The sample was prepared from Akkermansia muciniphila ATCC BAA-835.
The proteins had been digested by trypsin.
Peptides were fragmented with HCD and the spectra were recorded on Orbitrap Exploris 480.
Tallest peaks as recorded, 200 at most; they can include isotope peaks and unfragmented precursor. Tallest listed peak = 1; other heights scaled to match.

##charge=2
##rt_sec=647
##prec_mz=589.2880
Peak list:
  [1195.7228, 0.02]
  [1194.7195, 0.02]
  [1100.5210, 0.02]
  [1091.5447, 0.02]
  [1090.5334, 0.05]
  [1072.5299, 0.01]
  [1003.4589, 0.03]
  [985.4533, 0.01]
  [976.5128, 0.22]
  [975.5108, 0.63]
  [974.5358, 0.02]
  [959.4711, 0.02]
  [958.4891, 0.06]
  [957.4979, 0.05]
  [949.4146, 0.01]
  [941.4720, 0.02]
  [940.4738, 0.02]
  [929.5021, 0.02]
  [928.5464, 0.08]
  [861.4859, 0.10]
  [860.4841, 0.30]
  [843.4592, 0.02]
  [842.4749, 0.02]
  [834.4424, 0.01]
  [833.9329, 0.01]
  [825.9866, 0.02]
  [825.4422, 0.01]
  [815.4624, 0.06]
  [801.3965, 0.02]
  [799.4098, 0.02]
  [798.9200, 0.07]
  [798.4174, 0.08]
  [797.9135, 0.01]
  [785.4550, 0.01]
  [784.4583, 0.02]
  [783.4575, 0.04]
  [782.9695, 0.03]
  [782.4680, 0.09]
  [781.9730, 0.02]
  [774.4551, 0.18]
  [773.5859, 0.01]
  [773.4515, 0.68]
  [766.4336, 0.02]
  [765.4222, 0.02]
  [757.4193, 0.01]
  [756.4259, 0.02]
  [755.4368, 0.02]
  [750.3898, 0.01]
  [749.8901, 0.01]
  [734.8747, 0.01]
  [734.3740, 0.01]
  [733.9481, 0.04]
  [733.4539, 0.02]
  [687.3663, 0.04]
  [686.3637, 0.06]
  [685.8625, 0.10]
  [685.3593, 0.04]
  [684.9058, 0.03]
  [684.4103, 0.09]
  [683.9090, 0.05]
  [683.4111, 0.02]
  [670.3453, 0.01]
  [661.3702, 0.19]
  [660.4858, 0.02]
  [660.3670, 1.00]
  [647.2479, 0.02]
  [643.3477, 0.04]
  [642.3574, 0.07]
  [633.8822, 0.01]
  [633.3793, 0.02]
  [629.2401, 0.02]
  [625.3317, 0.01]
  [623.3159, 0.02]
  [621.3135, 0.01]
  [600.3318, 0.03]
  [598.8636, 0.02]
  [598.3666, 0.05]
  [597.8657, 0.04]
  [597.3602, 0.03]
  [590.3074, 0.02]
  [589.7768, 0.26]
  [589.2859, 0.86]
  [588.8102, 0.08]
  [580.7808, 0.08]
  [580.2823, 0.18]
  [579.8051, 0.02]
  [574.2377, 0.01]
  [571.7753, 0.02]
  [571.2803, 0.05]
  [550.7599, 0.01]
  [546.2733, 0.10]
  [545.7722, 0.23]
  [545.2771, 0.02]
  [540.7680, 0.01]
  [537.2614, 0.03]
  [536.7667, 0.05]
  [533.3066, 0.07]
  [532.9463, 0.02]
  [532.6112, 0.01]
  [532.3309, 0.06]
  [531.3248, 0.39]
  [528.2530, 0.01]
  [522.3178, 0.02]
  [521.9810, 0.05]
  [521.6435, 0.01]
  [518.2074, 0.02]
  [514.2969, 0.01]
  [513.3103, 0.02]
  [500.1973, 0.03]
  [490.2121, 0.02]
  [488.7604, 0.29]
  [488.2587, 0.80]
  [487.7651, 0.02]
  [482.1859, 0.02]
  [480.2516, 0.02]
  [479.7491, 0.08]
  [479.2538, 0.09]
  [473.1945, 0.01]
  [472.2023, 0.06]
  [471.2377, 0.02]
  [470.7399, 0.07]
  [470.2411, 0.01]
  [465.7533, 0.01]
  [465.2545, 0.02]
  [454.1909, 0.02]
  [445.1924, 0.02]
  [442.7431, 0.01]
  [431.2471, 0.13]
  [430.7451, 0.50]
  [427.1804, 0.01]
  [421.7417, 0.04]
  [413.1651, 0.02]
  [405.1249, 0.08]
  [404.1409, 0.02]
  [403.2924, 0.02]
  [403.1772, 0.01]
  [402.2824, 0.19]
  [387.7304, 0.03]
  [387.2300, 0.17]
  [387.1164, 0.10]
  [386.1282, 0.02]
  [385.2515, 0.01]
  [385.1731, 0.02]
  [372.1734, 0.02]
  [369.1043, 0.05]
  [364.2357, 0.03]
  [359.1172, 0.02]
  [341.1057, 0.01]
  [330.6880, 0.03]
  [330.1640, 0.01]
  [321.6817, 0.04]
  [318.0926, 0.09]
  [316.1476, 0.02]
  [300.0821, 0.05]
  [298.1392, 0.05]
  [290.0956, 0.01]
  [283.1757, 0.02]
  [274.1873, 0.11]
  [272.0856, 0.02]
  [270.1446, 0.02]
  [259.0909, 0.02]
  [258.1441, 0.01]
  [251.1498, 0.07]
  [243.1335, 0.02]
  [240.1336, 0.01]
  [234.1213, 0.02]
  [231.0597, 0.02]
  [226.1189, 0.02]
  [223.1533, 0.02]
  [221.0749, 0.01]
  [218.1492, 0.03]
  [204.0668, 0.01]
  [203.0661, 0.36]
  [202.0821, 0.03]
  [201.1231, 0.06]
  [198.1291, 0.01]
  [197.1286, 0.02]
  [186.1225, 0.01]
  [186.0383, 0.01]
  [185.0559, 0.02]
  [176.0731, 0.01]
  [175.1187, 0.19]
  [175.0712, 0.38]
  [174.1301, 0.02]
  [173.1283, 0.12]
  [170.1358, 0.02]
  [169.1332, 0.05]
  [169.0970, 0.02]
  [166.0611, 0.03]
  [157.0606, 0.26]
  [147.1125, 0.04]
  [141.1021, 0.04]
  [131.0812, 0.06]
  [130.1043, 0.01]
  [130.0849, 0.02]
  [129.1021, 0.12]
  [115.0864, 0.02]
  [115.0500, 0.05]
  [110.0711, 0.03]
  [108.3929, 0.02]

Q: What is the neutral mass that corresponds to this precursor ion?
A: Taking the proton mass 1.00728 off the m/z and then multiplying by 2 gives 1176.561 Da.

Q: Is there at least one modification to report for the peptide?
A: Yes, modified as follows: deamidation on N3.

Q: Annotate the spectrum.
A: 175.1187 [y1 +R]; 274.1873 [y2 +V]; 402.2824 [y3 +K]; 531.3248 [y4 +E]; 660.3670 [y5 +E]; 330.6880 [y5^2]; 773.4515 [y6 +I]; 387.2300 [y6^2]; 860.4841 [y7 +S]; 430.7451 [y7^2]; 975.5108 [y8 +N[Deamidated]]; 488.2587 [y8^2]; 1090.5334 [y9 +D]; 545.7722 [y9^2]; 203.0661 [b2 +SD]; 318.0926 [b3 +N[Deamidated]]; 405.1249 [b4 +S]; 518.2074 [b5 +I]; 647.2479 [b6 +E]; 1003.4589 [b9 +EKV]; 385.2515 [y3-NH3]; 513.3103 [y4-H2O]; 514.2969 [y4-NH3]; 642.3574 [y5-H2O]; 321.6817 [y5-H2O^2]; 755.4368 [y6-H2O]; 756.4259 [y6-NH3]; 842.4749 [y7-H2O]; 843.4592 [y7-NH3]; 421.7417 [y7-H2O^2]; 957.4979 [y8-H2O]; 958.4891 [y8-NH3]; 479.2538 [y8-H2O^2]; 479.7491 [y8-NH3^2]; 1072.5299 [y9-H2O]; 536.7667 [y9-H2O^2]; 537.2614 [y9-NH3^2]; 185.0559 [b2-H2O]; 300.0821 [b3-H2O]; 387.1164 [b4-H2O]; 500.1973 [b5-H2O]; 629.2401 [b6-H2O]; 985.4533 [b9-H2O]; 175.0712 [a2]; 290.0956 [a3]; 490.2121 [a5]; 580.2823 [p-H2O^2]; 589.2859 [p^2]; 173.1283 [SI-CO internal]; 201.1231 [SI internal]; 231.0597 [DN[Deamidated] internal]; 240.1336 [EK-H2O internal]; 243.1335 [IE internal]; 258.1441 [EK internal]; 259.0909 [EE internal]; 298.1392 [N[Deamidated]SI-H2O internal]; 316.1476 [N[Deamidated]SI internal]; 330.1640 [SIE internal]; 372.1734 [IEE internal]; 445.1924 [N[Deamidated]SIE internal]; 174.1301 [SI-CO internal+i]; 176.0731 [a2+i]; 204.0668 [b2+i]; 387.7304 [y6^2+i]; 431.2471 [y7^2+i]; 480.2516 [y8-NH3^2+i]; 488.7604 [y8^2+i]; 532.3309 [y4+i]; 546.2733 [y9^2+i]; 580.7808 [p-H2O^2+i]; 661.3702 [y5+i]; 774.4551 [y6+i]; 861.4859 [y7+i]; 976.5128 [y8+i]; 1091.5447 [y9+i]

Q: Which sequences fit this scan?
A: {"SDN[Deamidated]SIEEKVR": "secure, 99%"}